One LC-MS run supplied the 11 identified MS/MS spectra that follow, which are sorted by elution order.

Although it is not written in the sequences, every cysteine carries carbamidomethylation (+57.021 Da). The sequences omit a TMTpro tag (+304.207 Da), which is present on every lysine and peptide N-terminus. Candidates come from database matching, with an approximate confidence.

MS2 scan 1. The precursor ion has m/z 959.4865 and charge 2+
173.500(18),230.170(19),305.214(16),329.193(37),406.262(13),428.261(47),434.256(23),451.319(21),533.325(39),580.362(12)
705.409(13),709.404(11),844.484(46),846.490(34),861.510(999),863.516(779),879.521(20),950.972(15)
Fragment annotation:
- 451.319: y1
- 580.362: y2
- 709.404: y3
- 406.262: b1
- 950.972: prec-NH3 2+
- 305.214: tag ion
Potential peptides:
#1 TGSSTNNNEEEK, strong, 90%
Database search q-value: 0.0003; Observed mass: 1916.958 Da; Stretches of unproven order: G2-E9

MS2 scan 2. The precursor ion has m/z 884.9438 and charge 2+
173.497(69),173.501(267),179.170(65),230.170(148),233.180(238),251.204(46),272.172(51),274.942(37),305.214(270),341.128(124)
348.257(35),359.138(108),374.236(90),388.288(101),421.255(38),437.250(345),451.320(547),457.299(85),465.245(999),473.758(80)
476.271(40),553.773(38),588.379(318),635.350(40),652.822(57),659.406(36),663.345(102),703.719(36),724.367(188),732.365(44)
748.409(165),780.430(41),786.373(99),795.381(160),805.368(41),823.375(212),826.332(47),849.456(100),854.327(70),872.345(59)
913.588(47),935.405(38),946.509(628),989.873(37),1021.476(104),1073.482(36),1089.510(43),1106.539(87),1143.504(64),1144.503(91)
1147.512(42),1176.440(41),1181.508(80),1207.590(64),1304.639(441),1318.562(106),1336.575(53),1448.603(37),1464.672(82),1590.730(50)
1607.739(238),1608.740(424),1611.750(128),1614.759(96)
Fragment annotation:
- 451.320: y1
- 588.379: y2
- 748.409: y3
- 849.456: y4
- 946.509: y5
- 473.758: y5 2+
- 1106.539: y6
- 553.773: y6 2+
- 1207.590: y7
- 1304.639: y8
- 652.822: y8 2+
- 465.245: b1
- 663.345: b3
- 823.375: b4
- 1021.476: b6
- 1181.508: b7
- 1318.562: b8
- 1089.510: y6-NH3
- 805.368: b4-H2O
- 437.250: a1
- 635.350: a3
- 795.381: a4
- 341.128: int(PTC-H2O)
- 359.138: int(PTC)
- 305.214: tag ion
Potential peptides:
#1 CPTCPTCHK, very strong, 99%
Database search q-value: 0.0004; Observed mass: 1767.873 Da; Stretches of unproven order: none

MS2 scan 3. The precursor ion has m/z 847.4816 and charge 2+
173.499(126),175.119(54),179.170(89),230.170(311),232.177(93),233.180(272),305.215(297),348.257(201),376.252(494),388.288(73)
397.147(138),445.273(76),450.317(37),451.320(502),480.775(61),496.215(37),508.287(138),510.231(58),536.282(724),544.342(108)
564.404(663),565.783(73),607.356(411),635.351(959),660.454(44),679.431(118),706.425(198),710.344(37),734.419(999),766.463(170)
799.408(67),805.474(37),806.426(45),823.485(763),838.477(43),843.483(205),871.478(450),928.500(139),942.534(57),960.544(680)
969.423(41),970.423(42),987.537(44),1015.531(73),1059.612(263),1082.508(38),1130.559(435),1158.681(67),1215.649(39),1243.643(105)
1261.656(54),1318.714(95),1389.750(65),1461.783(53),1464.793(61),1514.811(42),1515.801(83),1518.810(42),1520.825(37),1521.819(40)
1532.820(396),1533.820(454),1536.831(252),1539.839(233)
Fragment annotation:
- 451.320: y1
- 564.404: y2
- 679.431: y3
- 766.463: y4
- 823.485: y5
- 960.544: y6
- 480.775: y6 2+
- 1059.612: y7
- 1158.681: y8
- 1318.714: y9
- 376.252: b1
- 536.282: b2
- 635.351: b3
- 734.419: b4
- 871.478: b5
- 928.500: b6
- 1015.531: b7
- 1130.559: b8
- 565.783: b8 2+
- 1243.643: b9
- 805.474: y5-H2O
- 942.534: y6-H2O
- 348.257: a1
- 508.287: a2
- 607.356: a3
- 706.425: a4
- 843.483: a5
- 987.537: a7
- 1215.649: a9
- 838.477: prec-H2O 2+
- 397.147: int(HGSD)
- 305.215: tag ion
Potential peptides:
#1 ACVVHGSDLK, very strong, 99%
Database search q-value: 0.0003; Observed mass: 1692.949 Da; Stretches of unproven order: none

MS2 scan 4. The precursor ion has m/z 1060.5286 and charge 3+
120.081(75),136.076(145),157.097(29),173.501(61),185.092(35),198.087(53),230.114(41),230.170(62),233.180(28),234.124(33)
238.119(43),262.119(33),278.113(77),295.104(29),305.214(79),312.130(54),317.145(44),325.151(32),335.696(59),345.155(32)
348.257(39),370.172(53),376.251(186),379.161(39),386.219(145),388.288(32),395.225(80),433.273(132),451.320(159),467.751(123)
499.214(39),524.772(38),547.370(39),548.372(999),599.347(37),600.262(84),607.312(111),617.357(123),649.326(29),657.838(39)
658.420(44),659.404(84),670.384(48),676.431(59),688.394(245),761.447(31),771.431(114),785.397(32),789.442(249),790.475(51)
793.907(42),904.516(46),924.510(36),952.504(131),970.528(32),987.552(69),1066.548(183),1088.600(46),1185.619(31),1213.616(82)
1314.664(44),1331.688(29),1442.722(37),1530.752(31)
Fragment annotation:
- 451.320: y1
- 548.372: y2
- 676.431: y3
- 790.475: y4
- 904.516: y5
- 376.251: b1
- 433.273: b2
- 617.357: b4
- 688.394: b5
- 789.442: b6
- 952.504: b7
- 1066.548: b8
- 1213.616: b9
- 1314.664: b10
- 1442.722: b11
- 658.420: y3-H2O
- 659.404: y3-NH3
- 987.552: y6-H2O
- 1088.600: y7-CH4SO
- 1331.688: y9-CH4SO
- 599.347: b4-H2O
- 670.384: b5-H2O
- 771.431: b6-H2O
- 348.257: a1
- 761.447: a6
- 924.510: a7
- 1185.619: a9
- 157.097: int(PS-CO)
- 185.092: int(PS)
- 230.114: int(TQ)
- 234.124: int(NF-CO)
- 262.119: int(NF)
- 278.113: int(YN)
- 317.145: int(TQS)
- 370.172: int(PSAN)
- 379.161: int(TYN)
- 499.214: int(PSANE)
- 120.081: imm. F
- 136.076: imm. Y
- 305.214: tag ion
Potential peptides:
#1 AGPSATYNFTQSPSANEM(+15.99)TNNQPK, strong, 90%
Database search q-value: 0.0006; Observed mass: 3178.564 Da; Stretches of unproven order: P3-S4, S12-T19

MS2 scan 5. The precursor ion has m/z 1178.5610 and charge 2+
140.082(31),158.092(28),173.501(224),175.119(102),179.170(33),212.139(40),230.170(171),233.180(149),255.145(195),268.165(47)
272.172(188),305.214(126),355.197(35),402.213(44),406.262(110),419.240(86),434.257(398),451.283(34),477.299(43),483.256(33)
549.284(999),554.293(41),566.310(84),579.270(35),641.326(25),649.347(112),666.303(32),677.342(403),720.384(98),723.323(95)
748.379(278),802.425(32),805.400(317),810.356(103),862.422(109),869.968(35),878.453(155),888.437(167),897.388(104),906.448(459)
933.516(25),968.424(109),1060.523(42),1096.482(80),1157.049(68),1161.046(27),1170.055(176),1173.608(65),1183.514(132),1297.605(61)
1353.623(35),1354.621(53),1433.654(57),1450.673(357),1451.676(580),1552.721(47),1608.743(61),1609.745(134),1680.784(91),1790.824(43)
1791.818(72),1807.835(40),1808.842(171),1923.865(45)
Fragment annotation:
- 175.119: y1
- 272.172: y2
- 419.240: y3
- 579.270: y4
- 666.303: y5
- 723.323: y6
- 810.356: y7
- 897.388: y8
- 968.424: y9
- 1096.482: y10
- 1183.514: y11
- 1353.623: y13
- 1450.673: y14
- 1608.743: y16
- 1807.835: y18
- 434.257: b1
- 549.284: b2
- 677.342: b3
- 748.379: b4
- 805.400: b5
- 906.448: b6
- 1060.523: b8
- 1173.608: b9
- 158.092: y1-NH3
- 255.145: y2-NH3
- 402.213: y3-NH3
- 1433.654: y14-NH3
- 1790.824: y18-NH3
- 888.437: b6-H2O
- 406.262: a1
- 649.347: a3
- 720.384: a4
- 878.453: a6
- 1170.055: prec-NH3 2+
- 268.165: int(PGL)
- 355.197: int(PGLS)
- 483.256: int(PGLSQ)
- 554.293: int(PGLSQA)
- 305.214: tag ion
- 1354.621: y13 iso1
- 1451.676: y14 iso1
- 1791.818: y18-NH3 iso1
Potential peptides:
#1 EDQAGTPGLSQASSGSCFPR, very strong, 99%
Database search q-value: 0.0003; Observed mass: 2355.107 Da; Stretches of unproven order: none

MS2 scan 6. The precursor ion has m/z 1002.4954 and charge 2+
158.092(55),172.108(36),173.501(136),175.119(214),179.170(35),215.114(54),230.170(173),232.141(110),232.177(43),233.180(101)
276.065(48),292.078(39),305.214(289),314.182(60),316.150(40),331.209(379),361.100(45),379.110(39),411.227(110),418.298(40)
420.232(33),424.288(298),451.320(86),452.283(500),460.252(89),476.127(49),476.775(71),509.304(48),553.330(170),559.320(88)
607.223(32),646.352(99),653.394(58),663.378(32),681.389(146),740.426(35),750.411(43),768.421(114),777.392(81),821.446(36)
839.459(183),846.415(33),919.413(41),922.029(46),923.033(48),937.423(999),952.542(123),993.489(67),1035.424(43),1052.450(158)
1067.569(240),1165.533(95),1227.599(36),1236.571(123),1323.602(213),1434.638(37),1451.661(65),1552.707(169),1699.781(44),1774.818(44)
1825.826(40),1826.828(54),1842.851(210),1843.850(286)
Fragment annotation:
- 175.119: y1
- 232.141: y2
- 331.209: y3
- 460.252: y4
- 559.320: y5
- 646.352: y6
- 777.392: y7
- 937.423: y8
- 1052.450: y9
- 1165.533: y10
- 1236.571: y11
- 1323.602: y12
- 1451.661: y13
- 1552.707: y14
- 452.283: b1
- 553.330: b2
- 681.389: b3
- 768.421: b4
- 839.459: b5
- 952.542: b6
- 1067.569: b7
- 1227.599: b8
- 158.092: y1-NH3
- 215.114: y2-NH3
- 314.182: y3-NH3
- 919.413: y8-H2O
- 1035.424: y9-NH3
- 1434.638: y13-NH3
- 663.378: b3-H2O
- 750.411: b4-H2O
- 821.446: b5-H2O
- 424.288: a1
- 653.394: a3
- 740.426: a4
- 993.489: prec-H2O 2+
- 276.065: int(DC)
- 292.078: int(CM)
- 316.150: int(SVE)
- 361.100: int(CMS-H2O)
- 379.110: int(CMS)
- 305.214: tag ion
Potential peptides:
#1 FTQSALDCMSVEVGR, very strong, 99%
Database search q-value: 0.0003; Observed mass: 2002.976 Da; Stretches of unproven order: none

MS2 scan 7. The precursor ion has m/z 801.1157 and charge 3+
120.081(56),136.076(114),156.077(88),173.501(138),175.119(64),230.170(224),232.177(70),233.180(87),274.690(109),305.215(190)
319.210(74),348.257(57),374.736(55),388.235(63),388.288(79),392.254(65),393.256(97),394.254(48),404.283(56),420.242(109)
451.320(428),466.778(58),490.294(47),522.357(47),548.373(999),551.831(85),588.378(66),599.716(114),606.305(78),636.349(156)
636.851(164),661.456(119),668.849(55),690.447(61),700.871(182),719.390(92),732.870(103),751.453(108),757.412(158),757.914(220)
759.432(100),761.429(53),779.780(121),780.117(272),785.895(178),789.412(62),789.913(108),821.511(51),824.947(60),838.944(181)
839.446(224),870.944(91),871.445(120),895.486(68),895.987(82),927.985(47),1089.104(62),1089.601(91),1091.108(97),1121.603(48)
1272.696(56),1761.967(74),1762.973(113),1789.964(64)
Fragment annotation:
- 451.320: y1
- 548.373: y2
- 274.690: y2 2+
- 661.456: y3
- 420.242: b1
- 732.870: b10 2+
- 789.412: b11 2+
- 870.944: b12 2+
- 759.432: b4-NH3
- 1789.964: b13-CH4SO
- 779.780: prec-CH4SO 3+
- 136.076: imm. Y
- 305.215: tag ion
- 780.117: prec-CH4SO 3+ iso1
- 789.913: b11 2+ iso1
- 871.445: b12 2+ iso1
Potential peptides:
#1 DSLRPSM(+15.99)IDELYLPK, strong, 90%
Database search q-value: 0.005; Observed mass: 2400.325 Da; Stretches of unproven order: S2-E10

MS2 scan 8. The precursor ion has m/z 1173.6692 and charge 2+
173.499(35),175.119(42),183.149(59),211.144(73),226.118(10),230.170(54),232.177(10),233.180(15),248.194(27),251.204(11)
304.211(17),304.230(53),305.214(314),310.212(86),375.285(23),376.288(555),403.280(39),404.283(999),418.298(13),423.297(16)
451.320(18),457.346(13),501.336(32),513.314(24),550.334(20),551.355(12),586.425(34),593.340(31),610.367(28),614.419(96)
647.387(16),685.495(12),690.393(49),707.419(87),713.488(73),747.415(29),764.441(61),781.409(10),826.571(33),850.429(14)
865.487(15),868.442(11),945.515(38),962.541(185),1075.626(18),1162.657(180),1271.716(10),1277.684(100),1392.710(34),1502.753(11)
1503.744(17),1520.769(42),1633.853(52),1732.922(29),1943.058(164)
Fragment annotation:
- 175.119: y1
- 513.314: y4
- 610.367: y5
- 707.419: y6
- 764.441: y7
- 865.487: y8
- 962.541: y9
- 1075.626: y10
- 1162.657: y11
- 1277.684: y12
- 1392.710: y13
- 1520.769: y14
- 1633.853: y15
- 1732.922: y16
- 1943.058: y18
- 404.283: b1
- 501.336: b2
- 614.419: b3
- 713.488: b4
- 826.571: b5
- 1271.716: b9
- 593.340: y5-NH3
- 690.393: y6-NH3
- 747.415: y7-NH3
- 945.515: y9-NH3
- 1502.753: y14-H2O
- 1503.744: y14-NH3
- 376.288: a1
- 586.425: a3
- 685.495: a4
- 183.149: int(PI-CO)
- 211.144: int(PI)
- 226.118: int(PQ)
- 310.212: int(PIV)
- 423.297: int(PIVI)
- 551.355: int(PIVIQ)
- 305.214: tag ion
Potential peptides:
#1 VPIVIQDDSLPTGPPPQIR, very strong, 99%
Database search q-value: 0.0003; Observed mass: 2345.324 Da; Stretches of unproven order: P16-I18

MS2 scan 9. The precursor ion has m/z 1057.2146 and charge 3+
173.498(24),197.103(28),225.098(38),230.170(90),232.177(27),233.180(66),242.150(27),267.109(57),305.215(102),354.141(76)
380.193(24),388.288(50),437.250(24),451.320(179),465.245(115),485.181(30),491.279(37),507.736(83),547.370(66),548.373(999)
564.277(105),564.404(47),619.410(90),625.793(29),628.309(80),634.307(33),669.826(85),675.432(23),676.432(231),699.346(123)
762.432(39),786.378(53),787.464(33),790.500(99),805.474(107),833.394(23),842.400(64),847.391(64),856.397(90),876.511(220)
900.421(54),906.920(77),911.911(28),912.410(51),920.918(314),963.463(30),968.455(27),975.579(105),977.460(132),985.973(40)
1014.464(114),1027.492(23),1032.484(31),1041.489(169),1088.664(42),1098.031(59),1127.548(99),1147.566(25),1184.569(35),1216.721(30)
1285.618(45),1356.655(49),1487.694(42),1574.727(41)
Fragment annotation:
- 451.320: y1
- 548.373: y2
- 619.410: y3
- 676.432: y4
- 805.474: y5
- 876.511: y6
- 975.579: y7
- 1088.664: y8
- 1216.721: y9
- 465.245: b1
- 628.309: b2
- 699.346: b3
- 786.378: b4
- 900.421: b5
- 1014.464: b6
- 1127.548: b7
- 1184.569: b8
- 1285.618: b9
- 1356.655: b10
- 1487.694: b11
- 1574.727: b12
- 856.397: b13 2+
- 920.918: b14 2+
- 977.460: b15 2+
- 1041.489: b16 2+
- 1098.031: b17 2+
- 1147.566: b18 2+
- 787.464: y5-H2O
- 847.391: b13-H2O 2+
- 911.911: b14-H2O 2+
- 912.410: b14-NH3 2+
- 968.455: b15-H2O 2+
- 1032.484: b16-H2O 2+
- 437.250: a1
- 197.103: int(SH-CO)
- 225.098: int(SH)
- 242.150: int(IQ)
- 267.109: int(HE)
- 354.141: int(SHE)
- 380.193: int(HEI)
- 485.181: int(MSHE)
- 305.215: tag ion
Potential peptides:
#1 CYASNNLGTAMSHEIQLVAEGAPK, very strong, 99%
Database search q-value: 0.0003; Observed mass: 3168.622 Da; Stretches of unproven order: none

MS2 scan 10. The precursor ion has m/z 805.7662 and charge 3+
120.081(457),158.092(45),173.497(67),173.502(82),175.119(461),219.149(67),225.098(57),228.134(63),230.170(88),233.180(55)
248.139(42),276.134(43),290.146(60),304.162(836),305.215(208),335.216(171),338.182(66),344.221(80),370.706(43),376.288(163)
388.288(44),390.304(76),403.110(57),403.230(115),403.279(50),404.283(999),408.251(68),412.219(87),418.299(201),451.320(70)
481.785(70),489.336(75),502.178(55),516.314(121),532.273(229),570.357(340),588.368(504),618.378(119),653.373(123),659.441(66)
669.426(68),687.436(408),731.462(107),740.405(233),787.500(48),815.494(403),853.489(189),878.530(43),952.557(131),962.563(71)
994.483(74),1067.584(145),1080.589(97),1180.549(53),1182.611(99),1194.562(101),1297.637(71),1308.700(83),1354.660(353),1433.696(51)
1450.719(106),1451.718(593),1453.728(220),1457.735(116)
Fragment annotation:
- 175.119: y1
- 290.146: y2
- 403.230: y3
- 516.314: y4
- 653.373: y5
- 740.405: y6
- 370.706: y6 2+
- 853.489: y7
- 952.557: y8
- 1067.584: y9
- 1182.611: y10
- 1297.637: y11
- 1354.660: y12
- 1453.728: y13
- 404.283: b1
- 588.368: b3
- 687.436: b4
- 815.494: b5
- 962.563: b6
- 158.092: y1-NH3
- 570.357: b3-H2O
- 669.426: b4-H2O
- 376.288: a1
- 659.441: a4
- 787.500: a5
- 225.098: int(SH)
- 228.134: int(VQ)
- 248.139: int(QF-CO)
- 276.134: int(QF)
- 338.182: int(LSH)
- 403.110: int(GDDD)
- 412.219: int(PSVQ)
- 120.081: imm. F
- 305.215: tag ion
Potential peptides:
#1 VPSVQFVGDDDVLSHILDR, very strong, 99%
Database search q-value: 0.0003; Observed mass: 2414.277 Da; Stretches of unproven order: P2-S3
Probably mixed in: IAELFSDLDER, charge 2, m/z 806.43; its peaks: y2 304.162, b2 489.336, y4 532.273, b3 618.378, b4 731.462, b5 878.530, y8 994.483, b7 1080.589, y10 1194.562, b9 1308.700

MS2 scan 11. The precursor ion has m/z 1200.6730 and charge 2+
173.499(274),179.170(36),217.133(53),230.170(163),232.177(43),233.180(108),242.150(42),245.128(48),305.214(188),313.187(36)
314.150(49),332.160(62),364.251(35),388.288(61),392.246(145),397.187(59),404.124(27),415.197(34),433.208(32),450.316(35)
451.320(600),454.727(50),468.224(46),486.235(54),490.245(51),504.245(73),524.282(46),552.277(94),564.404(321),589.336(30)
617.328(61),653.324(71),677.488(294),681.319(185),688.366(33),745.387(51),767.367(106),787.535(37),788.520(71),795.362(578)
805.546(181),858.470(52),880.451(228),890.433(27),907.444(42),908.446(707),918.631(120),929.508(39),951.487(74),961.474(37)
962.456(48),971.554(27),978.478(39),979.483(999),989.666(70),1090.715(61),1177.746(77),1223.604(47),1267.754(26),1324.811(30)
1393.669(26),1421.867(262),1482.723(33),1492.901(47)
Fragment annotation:
- 451.320: y1
- 564.404: y2
- 677.488: y3
- 805.546: y4
- 918.631: y5
- 989.666: y6
- 1090.715: y7
- 1177.746: y8
- 1324.811: y9
- 1421.867: y10
- 1492.901: y11
- 392.246: b1
- 552.277: b2
- 681.319: b3
- 795.362: b4
- 908.446: b5
- 979.483: b6
- 1223.604: b8
- 1482.723: b11
- 787.535: y4-H2O
- 788.520: y4-NH3
- 890.433: b5-H2O
- 961.474: b6-H2O
- 962.456: b6-NH3
- 1393.669: b10-H2O
- 364.251: a1
- 524.282: a2
- 653.324: a3
- 767.367: a4
- 880.451: a5
- 951.487: a6
- 217.133: int(PF-CO)
- 242.150: int(LQ)
- 245.128: int(PF)
- 313.187: int(ALQ)
- 314.150: int(PFS-H2O)
- 332.160: int(PFS)
- 404.124: int(CEN)
- 433.208: int(PFST)
- 504.245: int(PFSTA)
- 617.328: int(PFSTAL)
- 305.214: tag ion
Potential peptides:
#1 SCENLAPFSTALQLLK, very strong, 99%
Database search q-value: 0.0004; Observed mass: 2399.331 Da; Stretches of unproven order: none

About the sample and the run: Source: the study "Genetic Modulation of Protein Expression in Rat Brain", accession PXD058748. The biological material was derived from Rattus norvegicus. Experimental condition: material: whole brain. Protein cleavage by trypsin. These are HCD spectra acquired on Orbitrap Fusion.